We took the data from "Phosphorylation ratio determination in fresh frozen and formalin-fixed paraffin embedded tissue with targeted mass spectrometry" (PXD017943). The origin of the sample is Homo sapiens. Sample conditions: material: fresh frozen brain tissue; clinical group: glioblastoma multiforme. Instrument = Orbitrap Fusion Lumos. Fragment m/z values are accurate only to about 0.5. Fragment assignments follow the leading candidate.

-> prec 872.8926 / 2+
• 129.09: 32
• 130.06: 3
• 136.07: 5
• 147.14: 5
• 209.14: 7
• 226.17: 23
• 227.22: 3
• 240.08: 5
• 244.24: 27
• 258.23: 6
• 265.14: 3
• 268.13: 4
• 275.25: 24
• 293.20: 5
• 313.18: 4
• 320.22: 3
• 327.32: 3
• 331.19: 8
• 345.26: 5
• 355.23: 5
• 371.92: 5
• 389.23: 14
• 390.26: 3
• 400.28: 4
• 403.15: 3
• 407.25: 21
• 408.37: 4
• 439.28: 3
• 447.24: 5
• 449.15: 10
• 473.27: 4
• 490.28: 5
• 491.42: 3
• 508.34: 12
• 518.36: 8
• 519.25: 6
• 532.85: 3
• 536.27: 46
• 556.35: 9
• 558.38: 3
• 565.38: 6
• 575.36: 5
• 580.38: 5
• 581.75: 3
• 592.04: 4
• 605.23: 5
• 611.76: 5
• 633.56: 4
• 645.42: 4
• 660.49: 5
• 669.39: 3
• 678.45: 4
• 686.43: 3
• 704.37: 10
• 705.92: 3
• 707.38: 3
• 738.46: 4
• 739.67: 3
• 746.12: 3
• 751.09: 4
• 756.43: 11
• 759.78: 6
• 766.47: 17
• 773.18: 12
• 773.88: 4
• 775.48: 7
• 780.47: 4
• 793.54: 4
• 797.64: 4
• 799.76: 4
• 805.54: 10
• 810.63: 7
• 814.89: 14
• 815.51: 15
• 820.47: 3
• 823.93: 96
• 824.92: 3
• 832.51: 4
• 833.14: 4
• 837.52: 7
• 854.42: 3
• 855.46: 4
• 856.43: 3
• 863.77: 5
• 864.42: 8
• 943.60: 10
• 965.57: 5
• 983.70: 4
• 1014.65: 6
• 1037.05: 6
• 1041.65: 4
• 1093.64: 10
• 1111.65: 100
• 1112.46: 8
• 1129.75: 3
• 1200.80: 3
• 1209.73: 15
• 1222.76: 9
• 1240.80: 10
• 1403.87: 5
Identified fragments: {"147.14": "y1 +K", "275.25": "y2 +K", "447.24": "y4 +GD", "575.36": "y5 +Q", "1209.73": "y11", "815.51": "y14++ +KYE", "244.24": "b2 +DK", "407.25": "b3 +Y", "536.27": "b4 +E", "775.48": "b7 +PAA", "129.09": "y1-H2O", "258.23": "y2-NH3", "558.38": "y5-NH3", "854.42": "y7-NH3", "1014.65": "y10-H3PO4", "1111.65": "y11-H3PO4", "556.35": "y11-H3PO4++", "1240.80": "y12-H3PO4", "766.47": "y14-H3PO4++", "226.17": "b2-H2O", "389.23": "b3-H2O", "518.36": "b4-H2O", "704.37": "b6 or y6", "943.60": "y9-H3PO4 or b9-H3PO4", "823.93": "precursor-H3PO4++", "136.07": "Y immonium", "408.37": "b3 iso1"}
Call: DKYEPAAVS[+79.9663]EQGDKK (prob. 99%)
Chemical formula: C71H114N19O30P; Monoisotopic mass: 1743.7717 Da; Share of listed intensity explained: 59%; From protein: Sodium/potassium-transporting ATPase subunit alpha-1 (ATP1A1, P05023); Residues: 8-22; Observed mass: 1743.771 Da; Residues whose order the peaks leave open: P5-A7, V8-E10, G12-D13